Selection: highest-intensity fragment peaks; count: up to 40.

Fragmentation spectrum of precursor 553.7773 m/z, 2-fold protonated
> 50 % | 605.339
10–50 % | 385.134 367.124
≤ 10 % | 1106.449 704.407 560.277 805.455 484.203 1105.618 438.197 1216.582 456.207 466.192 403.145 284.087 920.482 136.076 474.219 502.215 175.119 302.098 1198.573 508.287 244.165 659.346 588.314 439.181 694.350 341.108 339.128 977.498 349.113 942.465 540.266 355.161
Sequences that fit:
* EGDTVPSFVR - 99%
PTMs: none; Molecular formula: C48H75N13O17; Calculated mass: 1105.5404 Da; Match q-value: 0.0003; Organism: Mus musculus; Precursor neutral mass: 1105.540 Da; Order not shown by the fragments: S7-V9
Ions assigned:
m/z 605.339: y5
m/z 385.134: b4-H2O
m/z 704.407: y6
m/z 805.455: y7
m/z 484.203: b5-H2O
m/z 403.145: b4
m/z 284.087: b3-H2O
m/z 920.482: y8
m/z 474.219: a5
m/z 502.215: b5
m/z 175.119: y1
m/z 302.098: b3
m/z 508.287: y4
m/z 588.314: y5-NH3
m/z 977.498: y9

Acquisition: The specimen is from Mus musculus. Experimental condition: material: CD4+ effector T cells; extract: Strep-Tactin affinity purification of PD-1 complexes. Cleavage enzyme: trypsin. Tandem mass spectra were obtained on Orbitrap Fusion Lumos. Fragment peaks have been charge-reduced to 1+ wherever their charge could be determined.